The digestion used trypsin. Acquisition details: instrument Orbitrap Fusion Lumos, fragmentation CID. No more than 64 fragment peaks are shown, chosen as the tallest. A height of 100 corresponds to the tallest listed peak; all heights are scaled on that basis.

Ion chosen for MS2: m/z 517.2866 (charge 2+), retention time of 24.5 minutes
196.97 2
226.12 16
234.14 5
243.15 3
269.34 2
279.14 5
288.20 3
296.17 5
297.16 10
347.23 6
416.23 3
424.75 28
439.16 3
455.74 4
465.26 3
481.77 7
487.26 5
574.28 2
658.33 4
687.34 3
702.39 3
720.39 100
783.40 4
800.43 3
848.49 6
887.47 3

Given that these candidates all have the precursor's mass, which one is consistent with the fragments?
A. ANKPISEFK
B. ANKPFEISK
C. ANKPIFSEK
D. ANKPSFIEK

(B)
Matching the b and y ions to the spectrum gives 5 for A, 9 for B, 5 for C and 5 for D.

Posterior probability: 0.99
Peak labels: 234.14: y2, 347.23: y3, 720.39: y6, 848.49: y7, 424.75: y7++, 481.77: y8++, 687.34: b6, 800.43: b7, 887.47: b8, 702.39: y6-H2O, 416.23: y7-NH3++, 296.17: b3-H2O, 297.16: b3-NH3, 783.40: b7-NH3, 243.15: internal NK, 574.28: internal PFEIS